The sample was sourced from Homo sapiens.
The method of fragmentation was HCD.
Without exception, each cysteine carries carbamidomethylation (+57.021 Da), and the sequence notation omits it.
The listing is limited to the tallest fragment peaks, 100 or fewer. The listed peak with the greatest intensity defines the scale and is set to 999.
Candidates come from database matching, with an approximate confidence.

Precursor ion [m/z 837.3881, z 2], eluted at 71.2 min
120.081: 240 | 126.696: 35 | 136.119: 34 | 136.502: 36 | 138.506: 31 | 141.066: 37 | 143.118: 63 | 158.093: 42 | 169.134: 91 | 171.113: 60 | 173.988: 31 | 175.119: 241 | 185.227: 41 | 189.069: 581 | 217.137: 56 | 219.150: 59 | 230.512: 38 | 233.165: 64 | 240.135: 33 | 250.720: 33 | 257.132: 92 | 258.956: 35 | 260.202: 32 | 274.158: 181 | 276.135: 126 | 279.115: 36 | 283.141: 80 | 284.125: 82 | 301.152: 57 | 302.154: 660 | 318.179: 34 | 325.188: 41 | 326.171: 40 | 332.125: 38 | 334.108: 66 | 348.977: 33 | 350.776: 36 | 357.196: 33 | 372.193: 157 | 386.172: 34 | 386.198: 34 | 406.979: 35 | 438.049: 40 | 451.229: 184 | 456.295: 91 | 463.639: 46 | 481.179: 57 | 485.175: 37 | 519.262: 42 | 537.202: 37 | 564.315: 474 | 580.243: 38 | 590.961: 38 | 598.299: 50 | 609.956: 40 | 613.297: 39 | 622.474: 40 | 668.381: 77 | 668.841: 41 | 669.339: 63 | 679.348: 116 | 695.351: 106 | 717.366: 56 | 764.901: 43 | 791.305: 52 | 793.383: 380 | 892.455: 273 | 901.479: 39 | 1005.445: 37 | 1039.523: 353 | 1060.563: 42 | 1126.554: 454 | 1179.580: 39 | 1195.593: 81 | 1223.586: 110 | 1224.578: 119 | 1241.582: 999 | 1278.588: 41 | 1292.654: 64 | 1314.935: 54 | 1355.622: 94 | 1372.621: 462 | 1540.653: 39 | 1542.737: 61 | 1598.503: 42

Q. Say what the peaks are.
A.
  120.081 imm F
  143.118 int GI-CO
  158.093 y(1)-NH3
  171.113 int GI
  175.119 y(1)
  189.069 b(2)
  274.158 a(3)
  302.154 b(3)
  334.108 int MN(deam)S
  451.229 y(3)
  481.179 int MN(deam)SF
  564.315 y(4)
  679.348 y(5)
  793.383 y(6)
  892.455 y(7)
  1039.523 y(8)
  1126.554 y(9)
  1241.582 y(10)
  1372.621 y(11)
  1542.737 y(13)

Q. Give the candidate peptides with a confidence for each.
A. MGIMN(deam)SFVNDIFER
P(correct): 0.99

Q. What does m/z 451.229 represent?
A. The peak at m/z 451.229 belongs to y(3), i.e. the last 3 residues (FER), charge 1+.

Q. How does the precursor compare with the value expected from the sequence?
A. Referenced to the computed m/z of 837.3867, the error is +1.6 ppm.

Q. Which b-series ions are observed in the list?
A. b2 and b3.